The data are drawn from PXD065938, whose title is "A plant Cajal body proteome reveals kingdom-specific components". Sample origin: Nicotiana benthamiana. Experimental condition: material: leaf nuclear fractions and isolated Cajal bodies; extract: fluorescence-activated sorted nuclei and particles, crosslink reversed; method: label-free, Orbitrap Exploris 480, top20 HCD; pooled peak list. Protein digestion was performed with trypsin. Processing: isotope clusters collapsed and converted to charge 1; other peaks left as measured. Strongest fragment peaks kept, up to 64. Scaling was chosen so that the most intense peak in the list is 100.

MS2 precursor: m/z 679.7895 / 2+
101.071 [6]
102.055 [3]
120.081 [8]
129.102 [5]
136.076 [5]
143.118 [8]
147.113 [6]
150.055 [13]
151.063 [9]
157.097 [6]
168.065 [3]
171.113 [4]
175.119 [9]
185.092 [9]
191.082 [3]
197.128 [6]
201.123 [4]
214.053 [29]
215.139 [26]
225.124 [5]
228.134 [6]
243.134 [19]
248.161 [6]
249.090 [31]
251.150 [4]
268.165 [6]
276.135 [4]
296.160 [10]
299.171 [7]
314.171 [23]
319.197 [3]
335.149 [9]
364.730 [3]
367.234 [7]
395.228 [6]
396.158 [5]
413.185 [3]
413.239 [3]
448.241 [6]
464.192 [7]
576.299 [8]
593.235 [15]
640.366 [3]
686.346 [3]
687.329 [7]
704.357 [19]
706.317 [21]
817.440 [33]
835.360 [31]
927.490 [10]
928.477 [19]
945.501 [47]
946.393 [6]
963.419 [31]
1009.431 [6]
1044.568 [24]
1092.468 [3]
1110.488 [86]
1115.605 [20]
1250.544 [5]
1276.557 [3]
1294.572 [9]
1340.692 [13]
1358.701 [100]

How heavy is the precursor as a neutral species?
1357.564 Da, from (m/z − 1.00728) × 2.

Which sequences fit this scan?
TM(ox)FQELEEC(cam)R (confident)

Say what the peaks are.
101.071 [imm(Q)], 102.055 [imm(E)], 120.081 [imm(F)], 175.119 [y1], 185.092 [b2-CH4SO], 249.090 [b2], 335.149 [y2], 396.158 [b3], 464.192 [y3], 593.235 [y4], 706.317 [y5], 835.360 [y6], 946.393 [y7-NH3], 963.419 [y7], 1092.468 [y8-H2O], 1110.488 [y8]

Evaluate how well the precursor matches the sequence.
theoretical_mz=679.7894; error=+0.2 ppm.

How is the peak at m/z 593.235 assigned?
The peak at m/z 593.235 is the ion y4, which here means the last 4 residues (EECR), charge 1+.

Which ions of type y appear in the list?
y1, y2, y3, y4, y5, y6, y7 and y8.

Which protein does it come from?
Intron-binding protein aquarius isoform X1 (LOC104213116, A0A1U7UXT2, Nicotiana sylvestris), residues 1069 to 1078 (other genes whose proteins hold it: 2).